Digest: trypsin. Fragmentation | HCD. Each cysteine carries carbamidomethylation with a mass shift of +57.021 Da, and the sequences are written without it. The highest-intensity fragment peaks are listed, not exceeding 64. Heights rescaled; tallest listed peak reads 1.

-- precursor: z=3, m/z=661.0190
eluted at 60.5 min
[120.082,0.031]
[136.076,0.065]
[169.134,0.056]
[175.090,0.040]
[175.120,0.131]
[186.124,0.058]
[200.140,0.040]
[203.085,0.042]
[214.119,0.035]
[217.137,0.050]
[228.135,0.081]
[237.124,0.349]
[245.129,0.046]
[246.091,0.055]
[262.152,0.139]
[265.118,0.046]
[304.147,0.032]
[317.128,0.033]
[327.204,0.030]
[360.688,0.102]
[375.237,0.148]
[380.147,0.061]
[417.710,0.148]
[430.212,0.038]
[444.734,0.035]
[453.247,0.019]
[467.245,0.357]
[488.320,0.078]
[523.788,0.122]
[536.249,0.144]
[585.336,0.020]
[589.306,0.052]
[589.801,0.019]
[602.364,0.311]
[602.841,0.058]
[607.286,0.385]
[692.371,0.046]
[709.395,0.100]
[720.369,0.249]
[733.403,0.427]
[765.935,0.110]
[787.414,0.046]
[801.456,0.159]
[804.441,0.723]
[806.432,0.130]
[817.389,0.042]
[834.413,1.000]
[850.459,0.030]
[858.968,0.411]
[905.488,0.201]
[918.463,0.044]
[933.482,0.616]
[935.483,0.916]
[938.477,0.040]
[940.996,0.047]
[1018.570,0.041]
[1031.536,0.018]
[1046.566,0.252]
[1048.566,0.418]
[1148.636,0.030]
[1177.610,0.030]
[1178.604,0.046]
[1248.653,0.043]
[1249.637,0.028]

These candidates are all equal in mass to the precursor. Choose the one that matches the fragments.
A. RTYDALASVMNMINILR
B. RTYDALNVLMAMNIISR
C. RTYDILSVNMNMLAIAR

B

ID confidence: 0.99
Ions assigned: immonium Y 136.08 | internal-MA-CO 175.09 | y1 175.12 | internal-NV-CO 186.12 | internal-LN-CO 200.14 | internal-MA 203.09 | internal-NV 214.12 | internal-LN 228.14 | internal-TY-CO 237.12 | internal-MN 246.09 | y2 262.15 | internal-TY 265.12 | b5++ 304.15 | internal-AMN 317.13 | internal-LNV 327.20 | b6++ 360.69 | y3 375.24 | internal-TYD 380.15 | b7++ 417.71 | internal-AMNI 430.21 | b8++ 467.25 | y4 488.32 | b9++ 523.79 | b4 536.25 | y5-NH3 585.34 | b10++ 589.31 | y5 602.36 | b5 607.29 | a6 692.37 | b6 720.37 | y6 733.40 | y7-NH3 787.41 | y7 804.44 | b7-NH3 817.39 | b7 834.41 | a8 905.49 | y8-NH3 918.46 | b8 933.48 | y8 935.48 | a9 1018.57 | y9-NH3 1031.54 | b9 1046.57 | y9 1048.57 | b10 1177.61 | b11 1248.65